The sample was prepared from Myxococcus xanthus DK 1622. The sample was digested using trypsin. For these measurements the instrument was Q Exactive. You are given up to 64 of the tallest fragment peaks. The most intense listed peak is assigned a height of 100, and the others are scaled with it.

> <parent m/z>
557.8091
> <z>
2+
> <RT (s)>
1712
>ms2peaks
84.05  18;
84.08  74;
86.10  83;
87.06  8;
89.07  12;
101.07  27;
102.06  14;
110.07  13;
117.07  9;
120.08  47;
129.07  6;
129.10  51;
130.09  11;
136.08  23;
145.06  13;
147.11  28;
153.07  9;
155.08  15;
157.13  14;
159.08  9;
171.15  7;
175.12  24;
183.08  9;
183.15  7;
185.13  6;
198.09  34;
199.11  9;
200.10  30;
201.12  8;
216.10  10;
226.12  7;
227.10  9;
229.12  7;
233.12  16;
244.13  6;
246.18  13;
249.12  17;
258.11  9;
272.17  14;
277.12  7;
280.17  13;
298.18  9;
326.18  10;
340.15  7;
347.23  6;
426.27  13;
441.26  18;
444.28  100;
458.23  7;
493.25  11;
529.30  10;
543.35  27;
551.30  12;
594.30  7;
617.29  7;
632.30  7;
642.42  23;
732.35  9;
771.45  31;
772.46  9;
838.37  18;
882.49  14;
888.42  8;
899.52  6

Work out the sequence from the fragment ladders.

The precursor m/z of 557.8091 at charge 2+ translates to a neutral mass of 1113.604 Da.

y ladder, read from the C-terminal end, beginning with water plus a proton (19.018):
y1 147.11: +128.09 = K
y2 246.18: +99.07 = V
y3 347.23: +101.05 = T
y4 444.28: +97.05 = P
y5 543.35: +99.07 = V
y6 642.42: +99.07 = V
y8 899.52: +257.10 = tentatively A + W, or C(+57.02) + P, or E + Q, order unknown
From the last y ion up to MH+: 215.09 = tentatively N + T, or Q + S, order unknown

b fragments, read from the N-terminus, starting with one proton (1.007):
b2 145.06: +144.05 = tentatively G + S, order unknown
b3 216.10: +71.04 = A

Sequence with mass gaps: [144.05 Da]A[257.10 Da]VVPTVK.

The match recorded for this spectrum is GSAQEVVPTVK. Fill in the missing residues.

Gap 144.05 -> GS (144.053)
Gap 257.10 -> QE (257.101)
Whole peptide: calculated 1113.603 Da, measured 1113.604.

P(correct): 99%
Assignments: y1 147.11; y2 246.18; y3 347.23; y4 444.28; y5 543.35; y6 642.42; y8 899.52; y10^2 529.30; b2 145.06; b3 216.10; y1-18 129.10; y1-17 130.09; y4-18 426.27; y8-17 882.49; y8-18^2 441.26; b3-18 198.09; a2 117.07; int VPT-18 280.17; int VPT 298.18; imm E-18 84.05; imm K-17 84.08; imm Q 101.07; imm E 102.06